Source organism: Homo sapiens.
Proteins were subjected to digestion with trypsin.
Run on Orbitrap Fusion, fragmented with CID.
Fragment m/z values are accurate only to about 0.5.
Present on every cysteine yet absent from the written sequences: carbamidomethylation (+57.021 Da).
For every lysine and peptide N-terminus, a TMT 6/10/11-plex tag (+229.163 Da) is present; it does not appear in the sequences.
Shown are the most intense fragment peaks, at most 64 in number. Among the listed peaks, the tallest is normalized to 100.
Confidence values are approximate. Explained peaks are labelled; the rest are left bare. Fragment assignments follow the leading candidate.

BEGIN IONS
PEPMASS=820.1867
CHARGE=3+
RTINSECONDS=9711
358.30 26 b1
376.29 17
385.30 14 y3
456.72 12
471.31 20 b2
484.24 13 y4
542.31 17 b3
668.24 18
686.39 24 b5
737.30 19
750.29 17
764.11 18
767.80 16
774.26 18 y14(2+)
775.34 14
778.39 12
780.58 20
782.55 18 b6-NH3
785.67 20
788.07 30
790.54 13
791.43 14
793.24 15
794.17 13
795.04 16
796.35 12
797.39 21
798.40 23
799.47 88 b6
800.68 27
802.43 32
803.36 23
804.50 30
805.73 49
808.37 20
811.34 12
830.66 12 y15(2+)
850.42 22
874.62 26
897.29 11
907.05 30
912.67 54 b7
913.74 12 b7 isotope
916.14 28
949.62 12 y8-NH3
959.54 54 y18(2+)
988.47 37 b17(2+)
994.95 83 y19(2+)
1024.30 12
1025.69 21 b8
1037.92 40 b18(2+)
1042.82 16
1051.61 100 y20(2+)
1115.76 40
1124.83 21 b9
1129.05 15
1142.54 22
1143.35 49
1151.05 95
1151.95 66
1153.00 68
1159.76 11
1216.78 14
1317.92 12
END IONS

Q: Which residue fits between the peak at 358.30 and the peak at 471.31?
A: Taking the difference yields 113.01, in agreement with leucine or isoleucine (L/I), residue mass 113.08.

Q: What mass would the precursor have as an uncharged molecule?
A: The value is 2457.538 Da, the product of (m/z − 1.00728) and 3.

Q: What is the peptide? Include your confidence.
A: QLASGLLLVTGPLVLNRVPLR - very high, 99%

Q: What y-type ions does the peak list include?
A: y3, y4, y14, y15, y18, y19 and y20.

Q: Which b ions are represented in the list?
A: b1, b2, b3, b5, b6, b7, b8, b9, b17 and b18.